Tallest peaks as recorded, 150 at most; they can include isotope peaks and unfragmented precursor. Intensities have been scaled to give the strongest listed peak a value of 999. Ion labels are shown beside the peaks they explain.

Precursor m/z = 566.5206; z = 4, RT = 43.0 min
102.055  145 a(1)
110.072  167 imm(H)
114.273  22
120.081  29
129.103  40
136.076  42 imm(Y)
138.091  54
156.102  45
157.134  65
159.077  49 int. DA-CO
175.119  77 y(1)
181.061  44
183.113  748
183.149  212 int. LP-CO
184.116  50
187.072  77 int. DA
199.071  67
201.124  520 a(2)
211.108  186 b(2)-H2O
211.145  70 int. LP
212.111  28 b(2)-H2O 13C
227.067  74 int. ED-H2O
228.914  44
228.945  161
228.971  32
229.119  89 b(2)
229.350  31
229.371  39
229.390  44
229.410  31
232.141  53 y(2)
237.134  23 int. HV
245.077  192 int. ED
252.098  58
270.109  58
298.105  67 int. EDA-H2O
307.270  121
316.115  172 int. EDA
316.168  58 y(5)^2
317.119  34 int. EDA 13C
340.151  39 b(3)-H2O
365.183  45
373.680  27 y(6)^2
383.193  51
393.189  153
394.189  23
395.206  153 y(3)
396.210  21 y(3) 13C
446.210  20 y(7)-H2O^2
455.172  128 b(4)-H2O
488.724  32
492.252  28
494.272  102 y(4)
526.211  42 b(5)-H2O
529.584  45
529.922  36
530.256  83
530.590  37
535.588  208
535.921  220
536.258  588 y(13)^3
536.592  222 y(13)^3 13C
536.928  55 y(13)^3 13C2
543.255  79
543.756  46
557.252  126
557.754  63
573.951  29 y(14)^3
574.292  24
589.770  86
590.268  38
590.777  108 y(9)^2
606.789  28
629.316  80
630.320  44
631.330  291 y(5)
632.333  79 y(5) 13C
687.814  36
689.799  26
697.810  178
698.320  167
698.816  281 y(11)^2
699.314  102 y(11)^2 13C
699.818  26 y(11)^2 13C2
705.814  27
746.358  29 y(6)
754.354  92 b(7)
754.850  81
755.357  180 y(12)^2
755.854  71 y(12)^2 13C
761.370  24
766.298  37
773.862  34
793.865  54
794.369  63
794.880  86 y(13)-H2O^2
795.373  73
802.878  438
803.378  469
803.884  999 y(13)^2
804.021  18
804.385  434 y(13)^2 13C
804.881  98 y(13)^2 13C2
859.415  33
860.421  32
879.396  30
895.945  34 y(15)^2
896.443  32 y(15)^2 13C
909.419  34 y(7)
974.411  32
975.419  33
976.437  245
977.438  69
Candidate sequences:
1. EVEDALPITDRDYDHVYGR (prob. 99%)
Neutral mass: 2262.053 Da
Order not fixed by the main ion series: E1-V2, E3-D4, T9-D10, R11-D12

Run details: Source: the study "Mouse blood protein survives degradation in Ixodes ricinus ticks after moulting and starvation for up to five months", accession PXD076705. Sample species: Ixodes ricinus. The study asks whether mouse blood proteins taken up by Ixodes ricinus larvae persist through moulting into nymphs and during later starvation, which is relevant to alpha-Gal sensitisation by ticks. Larvae were fed on mice and moulted into nymphs, and pooled nymphs were analysed at 0, 10 and 20 weeks of starvation. Unfed larvae served as the negative control. Sample details: material: whole tick protein extract (pooled ticks). Peptides were generated by digestion with trypsin. Instrument: Q Exactive HF (fragmentation by HCD).